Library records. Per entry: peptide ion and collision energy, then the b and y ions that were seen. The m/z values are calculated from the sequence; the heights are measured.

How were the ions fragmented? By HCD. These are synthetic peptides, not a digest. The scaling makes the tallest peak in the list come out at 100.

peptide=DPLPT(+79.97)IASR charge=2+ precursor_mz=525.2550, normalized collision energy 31
	213.087  100 = b2
	362.673  79 = y6++
	724.339  50 = y6
	326.171  47 = b3
	333.188  28 = y3
	446.272  24 = y4
	175.119  13 = y1
	419.215  9 = y7++
	467.742  9 = y8++
	837.423  6 = y7
	262.151  5 = y2

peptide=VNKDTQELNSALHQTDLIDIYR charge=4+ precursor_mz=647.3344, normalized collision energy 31
	566.293  100 = y4
	829.928  76 = y14++
	637.330  55 = y10++
	897.935  52 = b16++
	772.907  48 = y13++
	451.266  40 = y3
	1008.536  40 = y8
	1136.595  37 = y9
	886.471  30 = y15++
	679.377  29 = y5
	815.389  28 = b7
	1273.654  27 = y10
	792.461  20 = y6
	829.754  19 = y21+++
	950.992  18 = y16++
	338.182  17 = y2
	408.198  15 = b7++
	175.119  13 = y1
	954.477  13 = b17++
	686.347  12 = b6
	1065.545  8 = y18++
	214.119  7 = b2
	693.872  7 = y11++
	729.391  7 = y12++
	791.740  7 = y20+++
	1123.058  7 = y19++
	340.192  4 = y5++
	457.241  4 = b4
	725.868  4 = b13++

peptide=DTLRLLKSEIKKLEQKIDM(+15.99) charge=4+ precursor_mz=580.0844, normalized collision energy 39
	712.435  100 = b6
	599.351  97 = b5
	217.082  76 = b2
	486.267  70 = b4
	166.053  68 = y1
	281.080  52 = y2
	739.400  41 = y12++
	840.530  41 = b7
	713.443  35 = b12++
	464.285  20 = b8++
	642.058  20 = b16+++
	779.360  19 = y6
	649.396  18 = b11++
	650.318  18 = y5
	679.753  18 = b17+++
	631.363  17 = y10++
	522.259  16 = y4
	574.821  16 = y9++
	892.444  16 = y7
	528.806  15 = b9++
	243.637  13 = b4++
	330.166  13 = b3
	701.085  13 = y17+++
	475.964  12 = b12+++
	493.269  12 = y12+++
	510.773  12 = y8++
	718.095  12 = b18+++
	1020.539  12 = y8
	394.164  10 = y3
	803.448  10 = y13++
	513.659  9 = b13+++
	1056.605  9 = b9
	585.348  8 = b10++
	834.506  7 = b14++
	695.884  6 = y11++
	769.985  6 = b13++
	898.536  6 = b15++
	300.179  5 = b5++
	535.968  5 = y13+++
	556.673  5 = b14+++
	420.769  4 = b7++
	1148.634  3 = y9
	1169.689  3 = b10

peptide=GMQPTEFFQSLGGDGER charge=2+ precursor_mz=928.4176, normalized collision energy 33
	1065.496  100 = y10
	1539.707  99 = y14
	361.183  97 = y3
	790.369  94 = y8
	590.253  75 = y6
	1212.564  73 = y11
	918.428  72 = y9
	770.357  38 = y14++
	703.337  34 = y7
	1341.607  31 = y12
	189.069  30 = b2
	317.128  25 = b3
	533.231  25 = y5
	1442.655  25 = y13
	175.119  21 = y1
	476.210  10 = y4
	644.271  8 = b6
	1323.604  6 = b12
	515.228  5 = b5
	304.162  2 = y2
	414.181  2 = b4
	938.408  2 = b8

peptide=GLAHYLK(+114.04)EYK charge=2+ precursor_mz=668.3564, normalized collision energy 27
	547.785  100 = y7++
	957.504  70 = y6
	583.304  60 = y8++
	310.176  39 = y2
	794.441  36 = y5
	1026.537  31 = b8
	379.209  28 = b4
	1094.563  25 = y7
	542.272  23 = b5
	639.846  21 = y9++
	655.356  20 = b6
	681.357  20 = y4
	1189.600  17 = b9
	147.113  16 = y1
	171.113  15 = b2
	897.494  13 = b7
	1165.600  12 = y8
	439.219  10 = y3
	242.150  7 = b3
	595.304  6 = b9++
	513.772  3 = b8++

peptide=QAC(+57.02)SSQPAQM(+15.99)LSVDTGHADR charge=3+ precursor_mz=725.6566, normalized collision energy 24
	757.357  100 = y14++
	957.438  19 = y9
	821.386  14 = y15++
	908.418  14 = y17++
	988.433  14 = y18++
	771.338  13 = y7
	864.902  13 = y16++
	200.103  11 = b2
	662.256  9 = b6
	870.406  8 = y8
	1070.522  8 = y10
	360.134  7 = b3
	656.311  7 = y6
	479.223  5 = y9++
	609.283  5 = y11++
	555.263  4 = y5
	673.312  4 = y12++
	175.119  3 = y1
	361.183  3 = y3
	535.765  3 = y10++
	1217.558  3 = y11
	328.659  2 = y6++
	386.173  2 = y7++
	447.166  2 = b4
	534.198  2 = b5
	708.830  2 = y13++
	830.346  2 = b8
	1023.952  2 = y19++
	1345.616  2 = y12
	1513.706  2 = y14